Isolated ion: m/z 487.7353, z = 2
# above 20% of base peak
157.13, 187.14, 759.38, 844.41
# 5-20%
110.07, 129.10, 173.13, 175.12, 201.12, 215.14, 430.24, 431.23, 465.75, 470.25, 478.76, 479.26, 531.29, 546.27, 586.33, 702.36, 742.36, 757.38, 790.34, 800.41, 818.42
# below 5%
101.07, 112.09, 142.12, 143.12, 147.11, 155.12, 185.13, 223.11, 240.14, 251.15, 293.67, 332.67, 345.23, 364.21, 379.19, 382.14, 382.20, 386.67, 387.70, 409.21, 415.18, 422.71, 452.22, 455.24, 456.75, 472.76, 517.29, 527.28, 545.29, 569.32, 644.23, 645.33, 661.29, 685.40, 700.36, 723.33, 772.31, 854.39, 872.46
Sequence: AIEDHFDK
P(correct): 90%
Alternative assignments: none
PTMs: none
Monoisotopic mass: 973.4505 Da
Mass error: +5.7 ppm
Explained intensity: 14%
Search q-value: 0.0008
Fragment matches: 110.07 imm. H, 129.10 y1-18, 147.11 y1, 157.13 a2, 185.13 b2, 386.67 y6-18^2, 409.21 y3, 452.22 y7^2, 546.27 y4, 661.29 y5, 790.34 y6

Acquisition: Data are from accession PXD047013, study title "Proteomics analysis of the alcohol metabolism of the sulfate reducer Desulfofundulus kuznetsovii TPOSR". The origin of the sample is Desulfofundulus sp. TPOSR. The sample: strain: TPOSR (DSM 110707); genome: GCF_011393055.1; material: cells; treatment: lactate (20 mM) as electron donor; time: mid-exponential phase. Protease used: trypsin. Instrument used: Orbitrap Exploris 480. Fragmentation used: HCD.